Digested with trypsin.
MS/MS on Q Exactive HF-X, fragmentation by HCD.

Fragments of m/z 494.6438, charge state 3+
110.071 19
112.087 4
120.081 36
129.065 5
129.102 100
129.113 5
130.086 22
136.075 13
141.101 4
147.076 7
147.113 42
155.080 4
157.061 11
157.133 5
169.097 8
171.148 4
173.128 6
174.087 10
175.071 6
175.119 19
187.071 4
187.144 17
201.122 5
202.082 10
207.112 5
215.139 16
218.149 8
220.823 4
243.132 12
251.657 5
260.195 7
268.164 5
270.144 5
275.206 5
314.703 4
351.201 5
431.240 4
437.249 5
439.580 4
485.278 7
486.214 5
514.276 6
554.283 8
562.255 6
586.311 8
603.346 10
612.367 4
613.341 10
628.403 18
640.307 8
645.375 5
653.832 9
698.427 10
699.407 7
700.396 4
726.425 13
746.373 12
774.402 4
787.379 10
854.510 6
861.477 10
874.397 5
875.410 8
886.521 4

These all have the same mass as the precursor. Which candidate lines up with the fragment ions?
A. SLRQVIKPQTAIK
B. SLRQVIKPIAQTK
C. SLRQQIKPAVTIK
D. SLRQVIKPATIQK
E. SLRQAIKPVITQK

C fits best. Per candidate, the matched b and y ions number 4 for A, 3 for B, 9 for C, 3 for D and 3 for E.

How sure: 0.99
Ions assigned:
147.113  y1 +K
260.195  y2 +I
628.403  y6
314.703  y6^2
201.122  b2 +SL
485.278  b4 +RQ
613.341  b5 +Q
726.425  b6 +I
854.510  b7 +K
129.102  y1-H2O
130.086  y1-NH3
603.346  b11-NH3^2
173.128  a2
698.427  a6
268.164  internal PAV
112.087  imm R-NH3
129.113  imm R